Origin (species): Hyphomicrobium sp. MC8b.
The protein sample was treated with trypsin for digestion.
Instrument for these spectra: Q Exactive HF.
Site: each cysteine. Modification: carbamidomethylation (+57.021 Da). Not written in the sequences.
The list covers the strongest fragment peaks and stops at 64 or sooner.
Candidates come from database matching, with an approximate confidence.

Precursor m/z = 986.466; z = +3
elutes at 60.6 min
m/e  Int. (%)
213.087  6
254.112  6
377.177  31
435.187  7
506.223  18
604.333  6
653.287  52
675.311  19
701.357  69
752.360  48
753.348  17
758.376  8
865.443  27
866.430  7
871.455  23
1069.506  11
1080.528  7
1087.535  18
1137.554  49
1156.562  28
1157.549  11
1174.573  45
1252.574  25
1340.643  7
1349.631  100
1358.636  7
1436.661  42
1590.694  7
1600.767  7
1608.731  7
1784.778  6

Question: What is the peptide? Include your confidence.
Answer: RLTQSDGIDTSPSYSPDGSQIVFESDR
Reliability: 0.99

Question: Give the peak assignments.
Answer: 1349.631 (y12), 701.357 (b6), 653.287 (y5), 1137.554 (y10), 752.360 (y6), 1174.573 (b11), 1436.661 (y13), 377.177 (y3), 1156.562 (b11-18), 865.443 (y7), 1252.574 (y11), 871.455 (b8), 675.311 (y12(2+)), 1087.535 (b10), 506.223 (y4), 1157.549 (b11-17), 1069.506 (b10-18), 758.376 (b7), 1080.528 (y9), 1340.643 (b13-18), 1358.636 (b13), 1608.731 (b15), 435.187 (int. SPSY), 213.087 (int. PD)

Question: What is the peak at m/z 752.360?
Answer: The peak at m/z 752.360 comes from y6, that is, the last 6 residues (VFESDR), charge 1+.